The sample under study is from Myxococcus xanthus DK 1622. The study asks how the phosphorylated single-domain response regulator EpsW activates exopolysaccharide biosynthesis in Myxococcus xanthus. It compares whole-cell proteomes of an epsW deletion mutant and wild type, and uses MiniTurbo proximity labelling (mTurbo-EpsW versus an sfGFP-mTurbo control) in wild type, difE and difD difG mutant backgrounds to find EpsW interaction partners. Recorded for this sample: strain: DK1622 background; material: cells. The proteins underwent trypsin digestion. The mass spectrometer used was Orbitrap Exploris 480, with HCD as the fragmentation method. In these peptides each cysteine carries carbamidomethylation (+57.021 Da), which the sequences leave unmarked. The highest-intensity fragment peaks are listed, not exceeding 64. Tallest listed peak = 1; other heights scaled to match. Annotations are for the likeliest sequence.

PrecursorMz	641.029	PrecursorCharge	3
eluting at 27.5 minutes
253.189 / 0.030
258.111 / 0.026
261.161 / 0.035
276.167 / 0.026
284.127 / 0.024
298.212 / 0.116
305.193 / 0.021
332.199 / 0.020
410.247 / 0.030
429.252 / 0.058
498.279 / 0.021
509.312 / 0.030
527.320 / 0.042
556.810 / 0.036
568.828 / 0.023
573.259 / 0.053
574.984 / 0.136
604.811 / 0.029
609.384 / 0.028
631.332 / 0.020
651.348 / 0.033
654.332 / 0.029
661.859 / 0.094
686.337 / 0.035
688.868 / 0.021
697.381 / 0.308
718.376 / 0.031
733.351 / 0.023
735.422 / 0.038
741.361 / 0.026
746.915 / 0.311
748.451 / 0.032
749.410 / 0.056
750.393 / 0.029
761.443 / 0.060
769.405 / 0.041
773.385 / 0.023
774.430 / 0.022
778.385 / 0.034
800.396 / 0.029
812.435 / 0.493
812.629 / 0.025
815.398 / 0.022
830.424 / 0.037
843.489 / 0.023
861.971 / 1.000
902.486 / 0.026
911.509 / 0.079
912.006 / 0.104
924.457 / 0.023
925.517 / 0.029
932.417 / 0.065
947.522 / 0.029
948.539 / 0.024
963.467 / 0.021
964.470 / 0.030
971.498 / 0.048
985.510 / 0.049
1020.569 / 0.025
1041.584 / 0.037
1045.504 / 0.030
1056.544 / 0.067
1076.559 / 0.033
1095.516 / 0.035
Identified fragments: y5 609.384 | y5^2+ 305.193 | y9^2+ 568.828 | y11^2+ +GE 661.859 | y12^2+ +A 697.381 | y13^2+ +V 746.915 | y14^2+ +M 812.435 | y15^2+ +V 861.971 | y15^3+ 574.984 | y16^2+ +V 911.509 | b3 +VVV 298.212 | b4 +M 429.252 | y12-NH3^2+ 688.868 | y16-H2O^2+ 902.486 | y16^2+ 13C 912.006
Best hit: VVVMVAGEREIEHAILR [near certain]
Formula: C84H145N25O24S
Protein's organism: Myxococcus xanthus
Measured neutral mass: 1920.065 Da
Order not shown by the fragments: G7-E8, R9-E12, H13-R17